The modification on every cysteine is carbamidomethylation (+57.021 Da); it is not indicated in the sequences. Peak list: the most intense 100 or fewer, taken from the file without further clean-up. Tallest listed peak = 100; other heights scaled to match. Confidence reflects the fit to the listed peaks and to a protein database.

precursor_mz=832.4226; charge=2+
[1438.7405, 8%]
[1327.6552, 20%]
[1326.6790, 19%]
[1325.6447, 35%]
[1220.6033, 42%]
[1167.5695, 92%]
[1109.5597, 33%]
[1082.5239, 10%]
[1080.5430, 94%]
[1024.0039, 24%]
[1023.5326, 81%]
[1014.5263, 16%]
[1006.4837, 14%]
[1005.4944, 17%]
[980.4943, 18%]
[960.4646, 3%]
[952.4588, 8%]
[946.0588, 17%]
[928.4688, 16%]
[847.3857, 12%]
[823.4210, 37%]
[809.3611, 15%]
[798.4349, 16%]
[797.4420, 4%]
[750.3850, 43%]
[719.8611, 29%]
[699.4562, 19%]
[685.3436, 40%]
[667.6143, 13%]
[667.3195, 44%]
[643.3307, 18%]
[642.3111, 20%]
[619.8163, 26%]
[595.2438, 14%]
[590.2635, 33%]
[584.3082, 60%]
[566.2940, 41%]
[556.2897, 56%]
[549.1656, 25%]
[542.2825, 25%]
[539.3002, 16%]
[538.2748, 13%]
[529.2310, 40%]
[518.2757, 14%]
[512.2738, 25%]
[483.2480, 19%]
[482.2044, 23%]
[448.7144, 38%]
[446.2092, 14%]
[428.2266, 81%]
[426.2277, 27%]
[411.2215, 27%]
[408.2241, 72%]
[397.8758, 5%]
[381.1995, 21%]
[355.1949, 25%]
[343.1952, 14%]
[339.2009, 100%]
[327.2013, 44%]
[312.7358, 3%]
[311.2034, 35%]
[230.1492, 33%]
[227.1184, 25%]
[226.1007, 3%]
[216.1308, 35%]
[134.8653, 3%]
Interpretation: (+26.02)-AGAISASGPELQGAGHSK
Assignment confidence: 85%
Mods: an acetaldehyde adduct on the N-terminus
Calculated monoisotopic mass: 1662.8325 Da
Mass error: -1.1 ppm
Explained intensity: 55%
Protein: Neuroblast differentiation-associated protein AHNAK (AHNAK, Q09666)
Location: 226-243
Species: Homo sapiens
Residues whose order the peaks leave open: A1-A3, P9-E10, G13-A14, G15-K18
Assigned peaks: 216.1308 is y2-H2O; 339.2009 is b4; 408.2241 is b5-H2O; 426.2277 is b5; 428.2266 is y4; 512.2738 is y10^2+; 538.2748 is y6-H2O; 556.2897 is y6; 566.2940 is b7-H2O; 584.3082 is b7; 619.8163 is y13^2+; 667.3195 is y7-NH3; 719.8611 is y15^2+; 797.4420 is y8; 823.4210 is p-H2O^2+; 980.4943 is b11; 1005.4944 is y10-H2O; 1006.4837 is y10-NH3; 1023.5326 is y10; 1080.5430 is y11; 1167.5695 is y12; 1220.6033 is y13-H2O; 1325.6447 is y14; 1438.7405 is y15

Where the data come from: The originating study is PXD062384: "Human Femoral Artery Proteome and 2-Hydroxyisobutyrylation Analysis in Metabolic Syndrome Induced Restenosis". Biological source: Homo sapiens. Tissue ground in liquid nitrogen, lysed in Triton X-100 buffer with protease inhibitors, acetone precipitated, trypsin digested, reduced and alkylated, desalted on Strata X SPE; Khib peptide enrichment for the modification analysis; timsTOF Pro LC-MS/MS. Proteolysis: trypsin. Which instrument? timsTOF Pro. Charge deconvolution was applied to those fragments whose charge was readable.